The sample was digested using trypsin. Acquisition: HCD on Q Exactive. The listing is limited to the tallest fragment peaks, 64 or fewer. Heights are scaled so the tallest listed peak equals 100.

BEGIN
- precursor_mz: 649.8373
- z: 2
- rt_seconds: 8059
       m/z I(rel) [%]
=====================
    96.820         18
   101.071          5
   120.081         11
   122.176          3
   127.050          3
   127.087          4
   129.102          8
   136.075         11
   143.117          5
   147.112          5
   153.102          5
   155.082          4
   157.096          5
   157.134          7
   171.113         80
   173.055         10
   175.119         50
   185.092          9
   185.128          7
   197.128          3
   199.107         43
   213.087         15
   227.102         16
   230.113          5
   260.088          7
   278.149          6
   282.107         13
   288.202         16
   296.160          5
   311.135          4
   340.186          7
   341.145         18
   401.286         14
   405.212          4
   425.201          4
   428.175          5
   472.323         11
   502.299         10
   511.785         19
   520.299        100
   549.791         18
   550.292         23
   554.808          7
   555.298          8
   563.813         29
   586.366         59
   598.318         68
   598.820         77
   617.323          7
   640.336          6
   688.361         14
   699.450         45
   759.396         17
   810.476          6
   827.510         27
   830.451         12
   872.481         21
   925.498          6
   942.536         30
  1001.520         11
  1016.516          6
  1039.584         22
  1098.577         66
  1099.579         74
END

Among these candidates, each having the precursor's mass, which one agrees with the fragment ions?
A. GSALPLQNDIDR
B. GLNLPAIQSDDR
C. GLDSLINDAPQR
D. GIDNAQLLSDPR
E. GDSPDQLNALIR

Select E (GDSPDQLNALIR).

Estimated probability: 99%
Identified fragments: 175.119 y1; 288.202 y2; 401.286 y3; 472.323 y4; 586.366 y5; 699.450 y6; 827.510 y7; 942.536 y8; 1039.584 y9; 520.299 y9(2+); 563.813 y10(2+); 173.055 b2; 260.088 b3; 810.476 y7-NH3; 511.785 y9-NH3(2+); 554.808 y10-H2O(2+); 555.298 y10-NH3(2+); 341.145 int(PDQ); 428.175 int(SPDQ); 101.071 Imm-Q